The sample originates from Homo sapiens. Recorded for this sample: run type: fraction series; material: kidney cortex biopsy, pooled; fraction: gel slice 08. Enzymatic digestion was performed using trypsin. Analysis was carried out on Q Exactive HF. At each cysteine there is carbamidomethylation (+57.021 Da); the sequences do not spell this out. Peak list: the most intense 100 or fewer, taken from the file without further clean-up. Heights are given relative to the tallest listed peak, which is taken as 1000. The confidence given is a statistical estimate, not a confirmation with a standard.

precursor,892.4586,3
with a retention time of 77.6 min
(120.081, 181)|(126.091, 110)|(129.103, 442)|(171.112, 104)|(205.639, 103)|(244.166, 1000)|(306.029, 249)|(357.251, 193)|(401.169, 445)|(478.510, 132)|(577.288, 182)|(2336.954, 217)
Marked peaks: [(120.081, "immonium F"), (129.103, "y_1-H2O"), (171.112, "b_1"), (244.166, "y_2"), (357.251, "y_3"), (401.169, "b_3"), (577.288, "b_10 2+")]
Candidate sequences:
- [Acetyl]-KDDPVTNLNNAFEVAEKYLDIPK [long shot]
Precursor neutral mass: 2674.354 Da